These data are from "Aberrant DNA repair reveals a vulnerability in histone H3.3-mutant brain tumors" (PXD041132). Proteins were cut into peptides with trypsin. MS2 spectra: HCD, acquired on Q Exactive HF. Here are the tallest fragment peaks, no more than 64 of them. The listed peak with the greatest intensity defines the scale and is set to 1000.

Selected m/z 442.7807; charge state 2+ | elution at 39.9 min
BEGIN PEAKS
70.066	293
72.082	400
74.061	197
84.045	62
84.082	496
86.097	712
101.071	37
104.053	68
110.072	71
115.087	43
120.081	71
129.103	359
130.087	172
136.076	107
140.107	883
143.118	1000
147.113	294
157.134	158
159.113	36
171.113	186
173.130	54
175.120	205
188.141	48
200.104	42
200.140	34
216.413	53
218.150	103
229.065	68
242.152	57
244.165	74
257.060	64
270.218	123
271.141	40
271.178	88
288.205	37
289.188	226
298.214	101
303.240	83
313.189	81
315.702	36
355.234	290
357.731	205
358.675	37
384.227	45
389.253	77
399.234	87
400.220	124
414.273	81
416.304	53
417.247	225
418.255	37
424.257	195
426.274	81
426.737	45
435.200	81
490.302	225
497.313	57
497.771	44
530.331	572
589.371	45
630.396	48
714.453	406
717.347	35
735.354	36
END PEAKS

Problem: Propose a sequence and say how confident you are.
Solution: GLK[+56.0262]IQAAK (fairly high)

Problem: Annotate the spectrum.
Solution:
y1	147.113
y2	218.150
y3	289.188
y4	417.247
y5	530.331
y6	714.453
y6++	357.731
y7++	414.273
b2	171.113
b3	355.234
y1-H2O	129.103
y1-NH3	130.087
y2-H2O	200.140
y3-H2O	271.178
y4-H2O	399.234
y4-NH3	400.220
a2	143.118
QA internal	200.104
IQ internal	242.152
LK[+56.0262]-CO internal	270.218
QAA internal	271.141
LK[+56.0262] internal	298.214
IQA internal	313.189
IQAA internal	384.227
K[+56.0262]IQ internal	426.274
K[+56.0262]IQA internal	497.313
immonium Q-NH3	84.045
immonium K-NH3	84.082
immonium L/I	86.097
immonium Q	101.071

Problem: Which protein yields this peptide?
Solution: Actin-related protein 10 (ACTR10, Q9NZ32), residues 223 to 230.

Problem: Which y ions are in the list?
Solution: y1, y2, y3, y4, y5, y6 and y7.

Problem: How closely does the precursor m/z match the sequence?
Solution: The theoretical m/z is 442.7818, which gives an error of -2.5 ppm.